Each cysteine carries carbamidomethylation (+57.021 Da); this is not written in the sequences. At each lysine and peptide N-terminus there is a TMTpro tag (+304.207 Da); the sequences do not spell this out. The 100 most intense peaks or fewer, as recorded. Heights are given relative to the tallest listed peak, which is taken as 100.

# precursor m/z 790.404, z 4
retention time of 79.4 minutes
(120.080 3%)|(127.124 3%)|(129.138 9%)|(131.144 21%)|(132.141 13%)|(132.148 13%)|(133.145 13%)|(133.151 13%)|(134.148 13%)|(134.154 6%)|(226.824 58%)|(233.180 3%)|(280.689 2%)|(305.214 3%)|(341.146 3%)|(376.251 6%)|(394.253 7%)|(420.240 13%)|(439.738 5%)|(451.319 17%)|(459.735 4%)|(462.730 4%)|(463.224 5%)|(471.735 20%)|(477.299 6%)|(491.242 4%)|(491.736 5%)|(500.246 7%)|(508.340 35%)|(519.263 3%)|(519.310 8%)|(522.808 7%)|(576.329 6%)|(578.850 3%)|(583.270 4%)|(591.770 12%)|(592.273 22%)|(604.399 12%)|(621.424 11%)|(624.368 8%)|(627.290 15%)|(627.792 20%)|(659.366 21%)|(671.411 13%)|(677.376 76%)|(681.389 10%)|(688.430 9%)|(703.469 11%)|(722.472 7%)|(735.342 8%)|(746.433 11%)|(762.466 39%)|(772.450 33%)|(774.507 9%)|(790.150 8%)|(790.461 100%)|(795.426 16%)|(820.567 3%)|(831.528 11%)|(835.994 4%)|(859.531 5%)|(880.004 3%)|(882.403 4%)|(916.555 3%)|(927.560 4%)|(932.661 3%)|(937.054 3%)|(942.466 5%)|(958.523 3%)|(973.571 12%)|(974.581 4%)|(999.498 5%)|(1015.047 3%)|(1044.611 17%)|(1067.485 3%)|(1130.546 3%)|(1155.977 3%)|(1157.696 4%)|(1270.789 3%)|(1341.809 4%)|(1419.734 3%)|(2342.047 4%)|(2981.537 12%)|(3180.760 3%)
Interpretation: ATFGNM[Oxidation]GMNDEETVALIAGGHTLGK
Confidence: 99%
Calculated monoisotopic mass: 3157.6033 Da | Intensity explained: 38% | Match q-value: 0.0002 | Residues whose order the peaks leave open: G7-M8, N9-E11, E12-V14
Interpreted peaks:
imm. F: 120.080
reporter: 127.124
reporter: 129.138
reporter: 131.144
reporter: 132.141
reporter: 132.148
reporter: 133.145
reporter: 133.151
reporter: 134.148
reporter: 134.154
whole tag: 305.214
b1: 376.251
y1: 451.319
b2: 477.299
y2: 508.340
y8++: 522.808
y3-NH3: 604.399
y3: 621.424
b3: 624.368
y11++: 671.411
b4: 681.389
y4: 722.472
y13-H2O++: 762.466
b5: 795.426
y14++: 835.994
y5: 859.531
y6: 916.555
b6: 942.466
y7: 973.571
y7 M+1: 974.581
y17++: 1015.047
y8: 1044.611
y9: 1157.696
y10: 1270.789
y11: 1341.809

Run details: The proteins were cleaved with trypsin. The mass spectrometer used for acquisition was Orbitrap Fusion Lumos.